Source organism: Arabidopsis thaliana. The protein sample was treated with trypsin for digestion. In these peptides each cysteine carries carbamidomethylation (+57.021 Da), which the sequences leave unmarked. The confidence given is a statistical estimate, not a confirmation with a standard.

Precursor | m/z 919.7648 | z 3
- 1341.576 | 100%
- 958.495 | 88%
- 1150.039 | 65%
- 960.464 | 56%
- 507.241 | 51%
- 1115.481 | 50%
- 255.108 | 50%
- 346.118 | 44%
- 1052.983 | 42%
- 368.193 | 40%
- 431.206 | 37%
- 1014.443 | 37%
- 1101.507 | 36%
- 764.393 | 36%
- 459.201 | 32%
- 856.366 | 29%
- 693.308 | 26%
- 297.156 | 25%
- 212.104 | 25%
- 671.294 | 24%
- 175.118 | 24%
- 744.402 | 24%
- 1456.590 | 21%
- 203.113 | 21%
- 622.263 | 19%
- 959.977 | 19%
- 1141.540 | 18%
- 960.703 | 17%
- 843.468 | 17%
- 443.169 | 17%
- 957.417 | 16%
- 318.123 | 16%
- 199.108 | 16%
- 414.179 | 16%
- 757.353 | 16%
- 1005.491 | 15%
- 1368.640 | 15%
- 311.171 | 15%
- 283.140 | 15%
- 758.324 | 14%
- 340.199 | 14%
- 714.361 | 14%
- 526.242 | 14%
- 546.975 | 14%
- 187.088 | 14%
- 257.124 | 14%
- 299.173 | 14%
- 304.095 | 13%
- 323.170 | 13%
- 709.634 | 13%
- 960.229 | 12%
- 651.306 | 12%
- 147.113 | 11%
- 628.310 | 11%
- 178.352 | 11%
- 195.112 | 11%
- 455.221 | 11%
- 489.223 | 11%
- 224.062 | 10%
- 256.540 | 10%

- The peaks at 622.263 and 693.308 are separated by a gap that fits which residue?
  The observed gap, 71.045, agrees with the residue mass of alanine (A), 71.037.

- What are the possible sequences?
  1. GGACIPPPPNLQVDPETGTYADGSTDK, probability 0.99

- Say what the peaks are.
  m/z 147.113: y1
m/z 507.241: y5
m/z 622.263: y6
m/z 693.308: y7
m/z 856.366: y8
m/z 957.417: y9
m/z 1014.443: y10
m/z 1115.481: y11
m/z 1341.576: y13
m/z 671.294: y13 2+
m/z 1456.590: y14
m/z 1052.983: y20 2+
m/z 1101.507: y21 2+
m/z 1150.039: y22 2+
m/z 346.118: b4
m/z 459.201: b5
m/z 489.223: y5-H2O
m/z 1141.540: y22-NH3 2+
m/z 318.123: a4
m/z 431.206: a5
m/z 195.112: internal PP
m/z 212.104: internal PN

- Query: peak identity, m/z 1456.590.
  m/z 1456.590 corresponds to y14, i.e. the last 14 residues (DPETGTYADGSTDK), charge 1+.